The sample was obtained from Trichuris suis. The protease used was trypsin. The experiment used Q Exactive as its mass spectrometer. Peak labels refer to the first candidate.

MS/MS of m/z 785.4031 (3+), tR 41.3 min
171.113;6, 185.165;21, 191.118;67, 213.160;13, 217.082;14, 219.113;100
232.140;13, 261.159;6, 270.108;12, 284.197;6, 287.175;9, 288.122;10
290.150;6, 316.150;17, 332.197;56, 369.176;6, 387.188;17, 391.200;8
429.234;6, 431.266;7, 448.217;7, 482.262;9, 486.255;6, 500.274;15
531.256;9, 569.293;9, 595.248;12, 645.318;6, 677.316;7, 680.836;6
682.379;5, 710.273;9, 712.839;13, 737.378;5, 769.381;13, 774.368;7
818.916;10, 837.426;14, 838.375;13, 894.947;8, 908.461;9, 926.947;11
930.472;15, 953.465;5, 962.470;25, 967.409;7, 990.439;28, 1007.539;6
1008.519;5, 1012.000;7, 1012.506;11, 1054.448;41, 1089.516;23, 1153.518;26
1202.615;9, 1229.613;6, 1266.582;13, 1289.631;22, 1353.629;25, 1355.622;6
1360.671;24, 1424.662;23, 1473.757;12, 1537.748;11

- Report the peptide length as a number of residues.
  Length: 22 residues.

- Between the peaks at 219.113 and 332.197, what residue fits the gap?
  Subtraction gives 113.084, which matches the residue mass of leucine or isoleucine (L/I) (113.084).

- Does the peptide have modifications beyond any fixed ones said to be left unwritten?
  Yes. Modification entry: oxidation on M18.

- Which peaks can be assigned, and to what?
  y2	232.140
y4	448.217
y5	595.248
y6	710.273
y7	838.375
y8	967.409
y9	1054.448
y10	1153.518
y11	1266.582
y12	1353.629
y12++	677.316
y13	1424.662
y13++	712.839
y14	1537.748
y14++	769.381
y15++	818.916
y17++	926.947
y18++	962.470
y19++	1012.000
b2	219.113
b3	332.197
b4	431.266
y5-CH4SO	531.256
y10-CH4SO	1089.516
y12-CH4SO	1289.631
y12-CH4SO++	645.318
y13-CH4SO	1360.671
y13-CH4SO++	680.836
y14-CH4SO	1473.757
y14-CH4SO++	737.378
y17-CH4SO++	894.947
y18-CH4SO++	930.472
y18-H2O++	953.465
a2	191.118
int(VA)	171.113
int(LV-CO)	185.165
int(LV)	213.160
int(SE)	217.082
int(FL)	261.159
int(ASE-H2O)	270.108
int(LVA)	284.197
int(ASE)	288.122
int(SEV)	316.150
int(VASE)	387.188
int(SEVL)	429.234
y19++ isotope	1012.506

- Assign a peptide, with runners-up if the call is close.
  AFLVASEVLASLVSEKDM[Oxidation]SEGR
Est. probability: 0.99
Not ruled out: none in contention